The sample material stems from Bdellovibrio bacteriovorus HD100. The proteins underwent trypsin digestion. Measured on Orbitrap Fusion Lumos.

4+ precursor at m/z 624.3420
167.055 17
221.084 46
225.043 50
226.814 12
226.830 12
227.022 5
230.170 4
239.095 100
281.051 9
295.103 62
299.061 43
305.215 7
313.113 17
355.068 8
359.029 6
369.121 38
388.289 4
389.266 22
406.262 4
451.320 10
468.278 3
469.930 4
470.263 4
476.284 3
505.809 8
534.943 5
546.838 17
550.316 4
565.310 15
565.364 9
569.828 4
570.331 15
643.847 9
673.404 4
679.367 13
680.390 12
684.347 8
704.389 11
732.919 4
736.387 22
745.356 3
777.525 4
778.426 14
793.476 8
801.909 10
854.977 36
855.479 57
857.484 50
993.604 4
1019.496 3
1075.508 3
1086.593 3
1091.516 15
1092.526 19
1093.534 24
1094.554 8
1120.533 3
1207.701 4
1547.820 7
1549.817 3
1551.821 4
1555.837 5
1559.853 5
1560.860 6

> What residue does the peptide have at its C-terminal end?
Residue: lysine (K).

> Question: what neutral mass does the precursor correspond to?
It is 2493.339 Da, since (m/z − 1.00728) × 4 gives that value.

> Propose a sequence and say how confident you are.
[TMTpro]-K[TMTpro]GTDEM[Oxidation]ANMVIDNK[TMTpro]
Assignment confidence: 0.99

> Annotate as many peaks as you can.
305.215 is cleaved tag, 451.320 is y1, 505.809 is b4++, 565.364 is y2, 570.331 is b5++, 643.847 is b6++, 679.367 is b7++, 680.390 is y3, 736.387 is b8++, 793.476 is y4, 801.909 is b9++

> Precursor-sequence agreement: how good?
The theoretical m/z is 624.3420, which gives an error of 0.0 ppm.

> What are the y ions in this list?
y1, y2, y3 and y4.

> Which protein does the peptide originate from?
NADH-quinone oxidoreductase subunit C/D (nuoC, Q6MIR5), residues 350 to 363.

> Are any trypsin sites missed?
1, after K1.